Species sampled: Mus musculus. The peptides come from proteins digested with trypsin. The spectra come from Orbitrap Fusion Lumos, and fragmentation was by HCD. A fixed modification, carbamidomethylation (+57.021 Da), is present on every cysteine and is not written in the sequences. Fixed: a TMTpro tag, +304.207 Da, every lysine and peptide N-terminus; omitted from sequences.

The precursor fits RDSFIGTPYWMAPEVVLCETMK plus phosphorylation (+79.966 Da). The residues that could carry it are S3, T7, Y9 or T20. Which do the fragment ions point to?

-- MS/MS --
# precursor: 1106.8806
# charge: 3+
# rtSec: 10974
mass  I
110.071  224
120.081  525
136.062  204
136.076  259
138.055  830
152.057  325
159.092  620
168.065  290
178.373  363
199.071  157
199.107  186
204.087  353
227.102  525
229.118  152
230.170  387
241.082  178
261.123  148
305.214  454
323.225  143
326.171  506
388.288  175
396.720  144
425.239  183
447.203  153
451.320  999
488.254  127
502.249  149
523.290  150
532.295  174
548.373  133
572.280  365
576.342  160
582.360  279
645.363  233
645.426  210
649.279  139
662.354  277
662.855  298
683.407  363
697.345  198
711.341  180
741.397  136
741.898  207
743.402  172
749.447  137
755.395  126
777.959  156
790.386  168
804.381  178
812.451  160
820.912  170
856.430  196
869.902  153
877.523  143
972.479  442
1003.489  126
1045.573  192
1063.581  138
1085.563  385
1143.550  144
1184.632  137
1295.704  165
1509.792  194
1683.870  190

Modification at S3 explains b5^2+ at 502.249 and b5 at 1003.489; modification at T7 does not. Modification at S3 explains b5^2+ at 502.249 and b5 at 1003.489; modification at Y9 does not. A fit to y3 at 683.407, y5 at 972.479 and y6 at 1085.563 is obtained with S3 and not with T20. The modification is located at S3, i.e. RDS[+79.9663]FIGTPYWMAPEVVLCETMK.

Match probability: 0.98
Matched peaks: 451.320 (y1); 582.360 (y2); 683.407 (y3); 812.451 (y4); 972.479 (y5); 1085.563 (y6); 1184.632 (y7); 1509.792 (y10); 755.395 (y10^2+); 576.342 (b2); 1003.489 (b5); 502.249 (b5^2+); 711.341 (b9^2+); 804.381 (b10^2+); 869.902 (b11^2+); 645.363 (b3-H3PO4); 396.720 (b4-H3PO4^2+); 1063.581 (b7-H3PO4); 1143.550 (b7-H2O); 532.295 (b7-H3PO4^2+); 572.280 (b7-H2O^2+); 662.354 (b9-H3PO4^2+); 820.912 (b11-H3PO4^2+); 199.107 (int. TP); 227.102 (int. PE); 229.118 (int. EV); 261.123 (int. PY); 326.171 (int. PEV); 425.239 (int. PEVV); 447.203 (int. PYW); 649.279 (int. PYWMA); 120.081 (imm(F)); 136.076 (imm(Y)); 159.092 (imm(W)); 305.214 (cleaved tag); 662.855 (b9-H3PO4^2+ M+1)